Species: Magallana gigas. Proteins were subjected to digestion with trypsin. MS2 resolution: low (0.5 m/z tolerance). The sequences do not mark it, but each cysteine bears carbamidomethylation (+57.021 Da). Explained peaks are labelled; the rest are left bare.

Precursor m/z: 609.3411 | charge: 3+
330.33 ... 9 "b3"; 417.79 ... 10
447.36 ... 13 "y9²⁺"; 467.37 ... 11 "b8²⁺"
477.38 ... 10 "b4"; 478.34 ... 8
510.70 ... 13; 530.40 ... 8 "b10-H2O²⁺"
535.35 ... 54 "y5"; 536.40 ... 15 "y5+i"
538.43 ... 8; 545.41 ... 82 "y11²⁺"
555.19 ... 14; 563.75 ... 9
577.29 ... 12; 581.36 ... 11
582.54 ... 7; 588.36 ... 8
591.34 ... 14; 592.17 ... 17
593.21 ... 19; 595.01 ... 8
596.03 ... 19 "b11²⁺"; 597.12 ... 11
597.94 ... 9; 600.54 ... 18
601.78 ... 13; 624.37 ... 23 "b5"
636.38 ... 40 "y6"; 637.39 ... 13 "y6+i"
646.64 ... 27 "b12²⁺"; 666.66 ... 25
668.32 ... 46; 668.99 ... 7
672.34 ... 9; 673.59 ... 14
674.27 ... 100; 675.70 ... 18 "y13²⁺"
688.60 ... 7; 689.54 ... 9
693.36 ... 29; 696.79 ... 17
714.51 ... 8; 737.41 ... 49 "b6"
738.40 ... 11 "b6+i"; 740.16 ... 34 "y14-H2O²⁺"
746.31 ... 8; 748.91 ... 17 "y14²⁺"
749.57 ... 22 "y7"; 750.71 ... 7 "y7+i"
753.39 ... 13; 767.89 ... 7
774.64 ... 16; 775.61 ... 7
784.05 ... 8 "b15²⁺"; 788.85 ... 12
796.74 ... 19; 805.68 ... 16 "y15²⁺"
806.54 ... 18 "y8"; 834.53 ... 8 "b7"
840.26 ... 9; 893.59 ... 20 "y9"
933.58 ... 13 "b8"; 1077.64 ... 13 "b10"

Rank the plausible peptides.
1. TDIFFLPVSGLTGAFLK | firm, 99%

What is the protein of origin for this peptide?
Eukaryotic peptide chain release factor GTP-binding subunit ERF3B (CGI_10011160, K1RCY7), residues 310 to 326; the same sequence is also encoded elsewhere (other genes: 3).